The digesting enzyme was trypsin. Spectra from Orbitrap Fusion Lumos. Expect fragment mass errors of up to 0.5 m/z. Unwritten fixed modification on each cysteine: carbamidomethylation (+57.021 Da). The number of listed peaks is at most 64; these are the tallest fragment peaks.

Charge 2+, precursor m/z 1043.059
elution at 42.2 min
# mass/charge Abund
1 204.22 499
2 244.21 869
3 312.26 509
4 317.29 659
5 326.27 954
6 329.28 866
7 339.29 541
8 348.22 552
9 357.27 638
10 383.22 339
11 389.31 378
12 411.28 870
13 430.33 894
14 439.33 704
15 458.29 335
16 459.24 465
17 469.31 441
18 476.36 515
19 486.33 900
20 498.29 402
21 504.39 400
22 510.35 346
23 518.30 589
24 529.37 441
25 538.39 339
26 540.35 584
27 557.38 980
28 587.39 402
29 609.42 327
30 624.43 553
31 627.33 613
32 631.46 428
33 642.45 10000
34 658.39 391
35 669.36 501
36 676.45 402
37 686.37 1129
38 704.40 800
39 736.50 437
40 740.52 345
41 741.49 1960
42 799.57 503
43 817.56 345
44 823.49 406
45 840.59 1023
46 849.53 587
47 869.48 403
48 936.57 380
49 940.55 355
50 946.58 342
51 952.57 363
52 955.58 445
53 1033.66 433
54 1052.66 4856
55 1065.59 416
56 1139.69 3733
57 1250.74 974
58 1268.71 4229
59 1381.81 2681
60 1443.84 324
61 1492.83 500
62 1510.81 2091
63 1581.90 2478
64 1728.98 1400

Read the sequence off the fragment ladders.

The precursor has m/z 1043.059 and charge 2+, which gives a neutral mass of 2084.103 Da.

y ions, from the C-terminus, starting at water plus a proton (19.018):
y2 204.22: +185.20 = a gap that may be A + N, or G + K/Q (this step gives no order)
y3 317.29: +113.07 = L/I
y4 430.33: +113.04 = L/I
y6 642.45: +212.12 = a gap that may be D + P, or L/I + V (this step gives no order)
y7 741.49: +99.04 = V
y8 840.59: +99.10 = V
y9 955.58: +114.99 = D
y10 1052.66: +97.08 = P
y11 1139.69: +87.03 = S
y12 1268.71: +129.02 = E
y13 1381.81: +113.10 = L/I
y14 1510.81: +129.00 = E
y15 1581.90: +71.09 = A
y16 1728.98: +147.08 = F
Taking the last y ion from MH+ leaves 356.13 = residues not identified by this step

b-ion ladder, read starting at the N-terminus, from a single proton (1.007):
b? 244.21: +243.20 = a gap that may be D + K/Q, or E + N, or G + W, or R + S (this step gives no order)
b? 357.27: +113.06 = L/I
b? 504.39: +147.12 = F
b? 704.40: +200.01 = a gap that may be A + E, or L/I + S, or T + V (this step gives no order)
b? 817.56: +113.16 = L/I
b? 946.58: +129.02 = E
b? 1033.66: +87.08 = S
b? 1443.84: +410.18 = residues not identified by this step

Together the steps give (243.20 Da)LFAELESPDVV(212.12 Da)LL(185.20 Da), with each open stretch written as its mass. Leu and Ile weigh the same, so both are written L.

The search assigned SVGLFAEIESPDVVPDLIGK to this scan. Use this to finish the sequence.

243.20 = SVG (calculated 243.122)
212.12 = PD (calculated 212.080)
185.20 = GK (calculated 185.116)
The peptide's calculated mass is 2084.104 Da.

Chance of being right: 0.99
Interpreted peaks: y2 at 204.22; b3 at 244.21; y3 at 317.29; a4 at 329.28; b4-18 at 339.29; b4 at 357.27; y4 at 430.33; a5 at 476.36; b5-18 at 486.33; b5 at 504.39; b6-18 at 557.38; y6-18 at 624.43; y6 at 642.45; a7 at 676.45; b7-18 at 686.37; b7 at 704.40; y7 at 741.49; b8-18 at 799.57; b8 at 817.56; y8-17 at 823.49; y8 at 840.59; b9 at 946.58; y9 at 955.58; b10 at 1033.66; y10 at 1052.66; y11 at 1139.69; y12-18 at 1250.74; y12 at 1268.71; y13 at 1381.81; b14 at 1443.84; y14-18 at 1492.83; y14 at 1510.81; y15 at 1581.90; y16 at 1728.98